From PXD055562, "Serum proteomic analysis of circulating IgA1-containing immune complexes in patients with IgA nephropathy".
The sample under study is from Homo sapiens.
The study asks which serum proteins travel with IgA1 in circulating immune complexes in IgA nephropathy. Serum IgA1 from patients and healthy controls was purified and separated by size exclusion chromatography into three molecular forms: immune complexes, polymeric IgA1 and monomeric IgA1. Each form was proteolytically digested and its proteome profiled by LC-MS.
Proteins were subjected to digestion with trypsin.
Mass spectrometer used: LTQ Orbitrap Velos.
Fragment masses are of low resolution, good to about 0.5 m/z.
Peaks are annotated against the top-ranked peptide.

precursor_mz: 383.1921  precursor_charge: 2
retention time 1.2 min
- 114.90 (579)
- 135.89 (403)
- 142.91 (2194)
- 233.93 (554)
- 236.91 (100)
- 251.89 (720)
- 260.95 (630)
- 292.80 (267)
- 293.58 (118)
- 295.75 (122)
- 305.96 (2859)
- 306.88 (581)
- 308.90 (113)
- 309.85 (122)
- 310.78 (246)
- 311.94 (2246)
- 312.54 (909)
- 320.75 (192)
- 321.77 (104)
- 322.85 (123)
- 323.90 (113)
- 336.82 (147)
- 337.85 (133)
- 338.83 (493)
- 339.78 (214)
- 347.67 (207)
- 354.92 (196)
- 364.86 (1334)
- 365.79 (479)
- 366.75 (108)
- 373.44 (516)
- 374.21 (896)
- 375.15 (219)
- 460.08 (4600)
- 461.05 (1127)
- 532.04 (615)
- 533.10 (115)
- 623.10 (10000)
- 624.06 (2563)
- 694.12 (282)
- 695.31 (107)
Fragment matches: 233.93 -> y2 +SK, 460.08 -> y4 +PE, 623.10 -> y5 +Y, 311.94 -> y5++, 694.12 -> y6 +A, 347.67 -> y6++, 142.91 -> b2 +AA, 305.96 -> b3 +Y, 532.04 -> b5 +PE, 114.90 -> a2, 374.21 -> precursor-H2O++, 135.89 -> imm(Y), 461.05 -> y4 isotope, 533.10 -> b5 isotope, 624.06 -> y5 isotope, 695.31 -> y6 isotope
Candidate sequences:
1. AAYPESK	good, 95%
Modified residues: none; Theoretical neutral mass: 764.3705 Da; Intensity explained: 78%; Bonds covered: 4 of 6; Protein's organism: Homo sapiens; Order not fixed by the main ion series: P4-E5, S6-K7